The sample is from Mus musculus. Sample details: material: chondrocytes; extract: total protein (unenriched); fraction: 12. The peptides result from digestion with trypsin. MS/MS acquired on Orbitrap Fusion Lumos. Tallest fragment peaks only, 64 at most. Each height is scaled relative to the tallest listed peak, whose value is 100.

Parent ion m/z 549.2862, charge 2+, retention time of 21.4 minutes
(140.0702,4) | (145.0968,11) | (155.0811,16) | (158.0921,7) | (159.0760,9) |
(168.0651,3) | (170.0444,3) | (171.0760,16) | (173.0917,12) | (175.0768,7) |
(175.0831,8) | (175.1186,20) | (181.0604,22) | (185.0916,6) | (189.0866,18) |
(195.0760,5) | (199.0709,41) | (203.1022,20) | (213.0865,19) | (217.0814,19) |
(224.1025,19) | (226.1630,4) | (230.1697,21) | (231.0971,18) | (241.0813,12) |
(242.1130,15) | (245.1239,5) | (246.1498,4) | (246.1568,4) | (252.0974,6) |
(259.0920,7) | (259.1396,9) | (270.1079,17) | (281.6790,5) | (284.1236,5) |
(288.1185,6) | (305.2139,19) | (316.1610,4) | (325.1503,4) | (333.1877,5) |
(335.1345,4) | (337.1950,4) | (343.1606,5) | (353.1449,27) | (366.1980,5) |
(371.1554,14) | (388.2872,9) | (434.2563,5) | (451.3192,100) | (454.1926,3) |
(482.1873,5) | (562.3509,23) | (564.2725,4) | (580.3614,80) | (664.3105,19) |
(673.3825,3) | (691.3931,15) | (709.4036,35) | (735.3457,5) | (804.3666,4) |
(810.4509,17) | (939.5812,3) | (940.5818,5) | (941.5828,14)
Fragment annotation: y1+ 451.32, y2+ 580.36, y3+ 709.40, y4+ 810.45, b2+ 217.08, b3+ 288.12, y2-H2O+ 562.35, y3-H2O+ 691.39, b2-H2O+ 199.07, b3-H2O+ 270.11, b4-H2O+ 371.16, a2+ 189.09, internal AT-CO 145.10, internal AT-H2O 155.08, internal SA 159.08, internal AT 173.09, internal TE-CO 203.10, internal TE-H2O 213.09, internal TE 231.10, internal EE-H2O 241.08, internal EE 259.09, intact tag 305.21
ID: ESATEEK[+304.2071]
Reliability: very strong, 98%
Not ruled out: none close
Modifications: a TMTpro tag on K7
Molecular formula: C39[13C]7H77N9[15N]2O19
Calculated mass: 1096.5573 Da
Mass error: +0.5 ppm
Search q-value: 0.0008